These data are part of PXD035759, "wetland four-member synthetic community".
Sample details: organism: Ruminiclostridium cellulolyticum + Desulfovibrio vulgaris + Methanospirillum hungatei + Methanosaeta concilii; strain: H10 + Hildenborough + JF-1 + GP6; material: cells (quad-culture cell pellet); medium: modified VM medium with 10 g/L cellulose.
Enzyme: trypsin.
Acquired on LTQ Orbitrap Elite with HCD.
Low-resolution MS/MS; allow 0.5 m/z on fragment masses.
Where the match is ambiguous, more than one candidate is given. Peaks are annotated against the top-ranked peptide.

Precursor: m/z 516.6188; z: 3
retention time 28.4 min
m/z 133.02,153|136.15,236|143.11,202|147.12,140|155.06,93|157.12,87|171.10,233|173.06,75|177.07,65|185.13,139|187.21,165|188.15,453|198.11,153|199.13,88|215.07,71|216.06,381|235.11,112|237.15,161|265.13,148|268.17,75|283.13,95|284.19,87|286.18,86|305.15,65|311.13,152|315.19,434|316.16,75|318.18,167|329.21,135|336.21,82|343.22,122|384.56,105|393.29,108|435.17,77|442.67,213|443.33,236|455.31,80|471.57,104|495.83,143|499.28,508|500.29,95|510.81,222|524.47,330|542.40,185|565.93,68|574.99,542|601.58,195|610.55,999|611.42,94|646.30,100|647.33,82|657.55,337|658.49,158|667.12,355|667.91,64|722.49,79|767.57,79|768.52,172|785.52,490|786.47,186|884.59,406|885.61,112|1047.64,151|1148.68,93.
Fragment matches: 147.12 is y(1) +K | 315.19 is y(3) +PA | 443.33 is y(4) +K | 542.40 is y(5) +V | 657.55 is y(6) +D | 785.52 is y(7) +Q | 393.29 is y(7)++ | 884.59 is y(8) +V | 442.67 is y(8)++ | 1047.64 is y(9) +Y | 524.47 is y(9)++ | 1148.68 is y(10) +T | 574.99 is y(10)++ | 610.55 is y(11)++ +A | 667.12 is y(12)++ +L | 216.06 is b(2) +NT | 329.21 is b(3) +L | 767.57 is y(7)-H2O | 565.93 is y(10)-H2O++ | 198.11 is b(2)-H2O | 311.13 is b(3)-H2O | 646.30 is b(6)-H2O | 188.15 is a(2) | 510.81 is precursor-H2O+++ | 136.15 is imm(Y) | 658.49 is y(6) M+1 | 786.47 is y(7) M+1 | 885.61 is y(8) M+1
Top hit: NTLATYVQDVKPAK (0.99)
Mass error: -0.6 ppm | Matched intensity: 63% | Cleavages seen: 11 of 13 | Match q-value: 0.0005 | Protein match: SLH domain-containing protein (Ccel_3398, B8I1Q1) | Protein positions: 753-766 | Organism: Ruminiclostridium cellulolyticum